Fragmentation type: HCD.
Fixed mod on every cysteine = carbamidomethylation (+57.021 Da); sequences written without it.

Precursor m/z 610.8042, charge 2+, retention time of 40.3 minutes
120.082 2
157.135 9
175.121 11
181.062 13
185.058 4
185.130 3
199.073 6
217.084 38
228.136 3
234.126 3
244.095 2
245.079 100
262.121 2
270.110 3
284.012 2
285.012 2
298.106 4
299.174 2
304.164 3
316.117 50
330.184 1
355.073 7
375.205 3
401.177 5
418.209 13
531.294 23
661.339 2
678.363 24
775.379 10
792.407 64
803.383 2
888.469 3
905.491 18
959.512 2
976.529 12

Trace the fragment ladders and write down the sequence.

The precursor appears at m/z 610.8042 with charge 2+; its neutral mass is 1219.594 Da.

y ions read from the C-terminal end; the starting point is water plus a proton (19.018):
y1 175.121: +156.103 = R
y2 304.164: +129.043 = E
y3 418.209: +114.045 = N
y4 531.294: +113.085 = L/I
y5 678.363: +147.069 = F
y6 792.407: +114.044 = N
y7 905.491: +113.084 = L/I
y8 976.529: +71.038 = A
End of the y ladder to MH+: 244.07 = perhaps D + E, or M(+15.99) + P (order unknown)

b series | from N-terminus | start H+ (1.007):
b2 245.079: +244.072 = perhaps D + E, or M(+15.99) + P (order unknown)
b3 316.117: +71.038 = A

Result: [244.072 Da]ALNFLNER, incomplete where a mass is shown. Leu and Ile weigh the same, so both are written L.

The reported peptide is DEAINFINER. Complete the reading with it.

The gap of 244.072 is DE, calculated 244.070.
Whole peptide: calculated 1219.583 Da, measured 1219.594.

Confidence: 0.99
Peak identities: 120.082 = imm F; 157.135 = internal AI-CO; 175.121 = y1; 185.130 = internal AI; 217.084 = a2; 228.136 = internal IN; 234.126 = internal NF-CO; 244.095 = internal NE; 245.079 = b2; 262.121 = internal NF; 298.106 = b3-H2O; 299.174 = internal AIN; 304.164 = y2; 316.117 = b3; 375.205 = internal INF; 418.209 = y3; 531.294 = y4; 661.339 = y5-NH3; 678.363 = y5; 775.379 = y6-NH3; 792.407 = y6; 888.469 = y7-NH3; 905.491 = y7; 976.529 = y8